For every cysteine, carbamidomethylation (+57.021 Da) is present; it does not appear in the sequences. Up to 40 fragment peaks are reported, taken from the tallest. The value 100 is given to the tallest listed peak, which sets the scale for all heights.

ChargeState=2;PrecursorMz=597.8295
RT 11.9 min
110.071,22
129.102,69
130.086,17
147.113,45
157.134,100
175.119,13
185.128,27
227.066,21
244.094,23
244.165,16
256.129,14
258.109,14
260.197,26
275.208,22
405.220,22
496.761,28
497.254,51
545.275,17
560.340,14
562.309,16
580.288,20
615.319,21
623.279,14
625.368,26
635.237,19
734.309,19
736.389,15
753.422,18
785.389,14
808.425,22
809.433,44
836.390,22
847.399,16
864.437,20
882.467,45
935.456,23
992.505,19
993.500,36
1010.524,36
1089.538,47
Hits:
  ALQEQHEVLK: very strong
Mass error: +3.4 ppm
Explained intensity: 60%
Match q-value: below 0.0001
Assigned peaks: 110.071 (Imm-H), 129.102 (y1-H2O), 130.086 (y1-NH3), 147.113 (y1), 157.134 (a2), 185.128 (b2), 258.109 (internal QE), 260.197 (y2), 496.761 (y8-H2O++), 497.254 (y8-NH3++), 562.309 (y9++), 625.368 (y5), 753.422 (y6), 836.390 (b7), 882.467 (y7), 935.456 (b8), 992.505 (y8-H2O), 993.500 (y8-NH3), 1010.524 (y8)

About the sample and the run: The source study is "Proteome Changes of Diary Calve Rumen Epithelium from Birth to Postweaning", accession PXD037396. The biological material was derived from Bos taurus. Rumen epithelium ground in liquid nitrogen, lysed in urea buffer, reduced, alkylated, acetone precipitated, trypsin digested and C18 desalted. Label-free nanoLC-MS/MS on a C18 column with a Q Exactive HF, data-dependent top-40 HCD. Conditions of this sample: strain: Holstein; material: rumen epithelium. Protease for the digest: trypsin. Mass spectrometer: Q Exactive HF. Fragmentation method: HCD.